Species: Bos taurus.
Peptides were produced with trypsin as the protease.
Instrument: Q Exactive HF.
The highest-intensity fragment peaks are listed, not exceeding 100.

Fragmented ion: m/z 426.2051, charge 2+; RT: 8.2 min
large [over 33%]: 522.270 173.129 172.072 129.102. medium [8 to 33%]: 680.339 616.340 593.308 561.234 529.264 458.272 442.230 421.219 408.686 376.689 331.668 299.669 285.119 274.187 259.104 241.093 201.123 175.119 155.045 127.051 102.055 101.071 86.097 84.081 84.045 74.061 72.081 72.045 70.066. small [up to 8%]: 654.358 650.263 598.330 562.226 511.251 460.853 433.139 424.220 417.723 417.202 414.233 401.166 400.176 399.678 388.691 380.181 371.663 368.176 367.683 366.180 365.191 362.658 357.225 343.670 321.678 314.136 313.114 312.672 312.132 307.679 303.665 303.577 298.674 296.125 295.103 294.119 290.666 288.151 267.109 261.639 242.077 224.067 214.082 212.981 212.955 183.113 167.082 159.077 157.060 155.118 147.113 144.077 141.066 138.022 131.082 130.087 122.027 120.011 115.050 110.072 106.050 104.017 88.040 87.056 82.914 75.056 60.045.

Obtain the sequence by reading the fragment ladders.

The uncharged mass of the precursor at m/z 426.2051 (2+) is 850.396 Da.

Beginning at water plus a proton (19.018), read the y ions from the C-terminus:
y1 175.119: +156.101 = R
y2 274.187: +99.068 = V
y3 421.219: +147.032 = M(+15.99)
y4 522.270: +101.051 = T
y5 593.308: +71.038 = A
y6 680.339: +87.031 = S
Last y -> MH+ (whole peptide): 171.06 = a gap that fits G + N (order open)

b series from the N-terminal end, starting value H+ (1.007):
b2 172.072: +171.065 = a gap that fits G + N (order open)
b3 259.104: +87.032 = S

So far the sequence reads [171.065 Da]SATM[Oxidation]VR, with masses in place of the unread parts.

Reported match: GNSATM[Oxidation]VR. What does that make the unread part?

GN accounts for the 171.065 gap (calc. 171.064).
Total: 850.397 Da calculated, 850.396 Da from the precursor.

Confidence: 99%
Peak assignments: y1 (175.119), y2 (274.187), y3 (421.219), y4 (522.270), y4^2+ (261.639), y5 (593.308), y6 (680.339), b2 (172.072), b3 (259.104), y3-64 (357.225), y4-64 (458.272), y5-18^2+ (288.151), y6-64 (616.340), y6-18^2+ (331.668), y7-18^2+ (388.691), b2-17 (155.045), b3-18 (241.093), b3-17 (242.077), b4-18 (312.132), b4-17 (313.114), a2 (144.077), precursor-18^2+ (417.202), imm. S (60.045), imm. V (72.081), imm. T (74.061), imm. N (87.056)